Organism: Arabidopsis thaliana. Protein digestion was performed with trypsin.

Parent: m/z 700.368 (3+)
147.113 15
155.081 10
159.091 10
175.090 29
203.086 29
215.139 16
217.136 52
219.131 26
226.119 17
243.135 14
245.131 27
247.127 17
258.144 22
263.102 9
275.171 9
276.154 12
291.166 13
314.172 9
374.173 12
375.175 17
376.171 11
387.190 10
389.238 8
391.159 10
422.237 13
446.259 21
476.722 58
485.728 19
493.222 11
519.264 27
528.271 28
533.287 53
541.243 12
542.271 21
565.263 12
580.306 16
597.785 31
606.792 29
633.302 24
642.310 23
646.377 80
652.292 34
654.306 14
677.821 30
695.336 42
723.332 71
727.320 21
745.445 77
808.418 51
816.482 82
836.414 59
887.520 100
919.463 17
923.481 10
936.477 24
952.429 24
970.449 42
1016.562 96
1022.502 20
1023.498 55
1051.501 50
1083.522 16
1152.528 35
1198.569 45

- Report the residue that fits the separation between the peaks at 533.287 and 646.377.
  Between the peaks lies a gap of 113.090, matching leucine or isoleucine (L/I), for which the residue mass is 113.084.

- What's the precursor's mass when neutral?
  2098.082 Da, found by subtracting 1.00728 from the m/z and multiplying the difference by 3.

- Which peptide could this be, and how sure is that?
  EDKEKDPGAIEAAVLSGLEK
Confidence in the match: 99%
Competing matches: none in contention

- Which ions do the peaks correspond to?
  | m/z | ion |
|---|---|
| 147.113 | y1 |
| 155.081 | PG internal |
| 215.139 | IE-CO internal |
| 226.119 | PGA internal |
| 243.135 | IE internal |
| 258.144 | y2-H2O |
| 276.154 | y2 |
| 314.172 | AIE internal |
| 387.190 | SGLE internal |
| 389.238 | y3 |
| 446.259 | y4 |
| 476.722 | b9-H2O++ |
| 485.728 | b9++ |
| 533.287 | y5 |
| 542.271 | b10++ |
| 597.785 | b11-H2O++ |
| 606.792 | b11++ |
| 633.302 | b12-H2O++ |
| 642.310 | b12++ |
| 646.377 | y6 |
| 677.821 | b13++ |
| 727.320 | b6-H2O |
| 745.445 | y7 |
| 816.482 | y8 |
| 887.520 | y9 |
| 952.429 | b9-H2O |
| 970.449 | b9 |
| 1016.562 | y10 |
| 1083.522 | b10 |

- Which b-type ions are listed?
  b9, b10, b11, b12 and b13.

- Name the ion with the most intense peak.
  What appears at m/z 887.520 is y9, namely the last 9 residues (AAVLSGLEK), charge 1+.